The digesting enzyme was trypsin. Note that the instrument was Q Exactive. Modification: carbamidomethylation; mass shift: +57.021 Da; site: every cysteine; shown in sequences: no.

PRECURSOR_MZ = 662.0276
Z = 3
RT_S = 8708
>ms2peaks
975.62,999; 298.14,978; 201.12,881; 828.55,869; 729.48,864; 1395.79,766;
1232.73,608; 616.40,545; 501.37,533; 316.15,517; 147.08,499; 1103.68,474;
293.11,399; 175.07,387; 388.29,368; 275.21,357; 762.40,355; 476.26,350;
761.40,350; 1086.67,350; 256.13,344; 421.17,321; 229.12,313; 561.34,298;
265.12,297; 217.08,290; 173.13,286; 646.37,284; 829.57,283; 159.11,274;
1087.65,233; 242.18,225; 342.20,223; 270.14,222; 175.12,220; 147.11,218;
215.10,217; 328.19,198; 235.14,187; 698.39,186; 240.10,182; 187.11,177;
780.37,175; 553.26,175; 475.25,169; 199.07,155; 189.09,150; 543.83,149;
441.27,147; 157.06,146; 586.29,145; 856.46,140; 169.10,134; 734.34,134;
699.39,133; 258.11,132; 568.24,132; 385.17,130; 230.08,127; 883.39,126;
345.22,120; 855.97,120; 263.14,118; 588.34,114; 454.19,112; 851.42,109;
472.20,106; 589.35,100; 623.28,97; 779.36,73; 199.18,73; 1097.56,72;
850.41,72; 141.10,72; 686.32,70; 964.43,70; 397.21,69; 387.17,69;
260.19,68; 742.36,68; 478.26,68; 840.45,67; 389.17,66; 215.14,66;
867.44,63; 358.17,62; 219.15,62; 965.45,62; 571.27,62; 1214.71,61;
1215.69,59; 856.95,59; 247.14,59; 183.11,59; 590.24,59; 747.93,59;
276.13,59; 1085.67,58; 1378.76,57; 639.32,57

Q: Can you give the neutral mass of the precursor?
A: 1983.061 Da, from (m/z − 1.00728) × 3.

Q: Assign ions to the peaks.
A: a_2 at 147.08, y_1 at 147.11, b_2-H2O at 157.06, internal SV-CO at 159.11, internal SV-H2O at 169.10, internal TV-CO at 173.13, b_2 at 175.07, internal TV-H2O at 183.11, internal SV at 187.11, internal DT-CO at 189.09, internal DT-H2O at 199.07, internal TV at 201.12, internal VD at 215.10, internal DT at 217.08, internal FV-CO at 219.15, internal ID at 229.12, internal VY-CO at 235.14, internal EQ-H2O at 240.10, internal LK at 242.18, internal FV at 247.14, b_3-H2O at 256.13, internal EQ at 258.11, internal VY at 263.14, internal YE-CO at 265.12, y_2 at 275.21, internal QF at 276.13, internal YE at 293.11, internal VDT-H2O at 298.14, internal VDT at 316.15, internal VID at 328.19, internal IDI at 342.20, y_3 at 388.29, b_4 at 389.17, internal YEQ at 421.17, internal VIDI at 441.27, b_5-H2O at 472.20, internal FVID at 475.25, y_4 at 501.37, y_9-NH3 2+ at 543.83, internal YEQF at 568.24, b_6-H2O at 571.27, y_5 at 616.40, y_11 2+ at 698.39, y_6 at 729.48, y_12 2+ at 747.93, y_7 at 828.55, y_14 2+ at 855.97, y_8 at 975.62, y_9-H2O at 1085.67, y_9 at 1103.68, y_10-H2O at 1214.71, y_10-NH3 at 1215.69, y_10 at 1232.73, y_11-NH3 at 1378.76, y_11 at 1395.79

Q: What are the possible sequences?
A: SSVDTVYEQFVIDILKK, 99%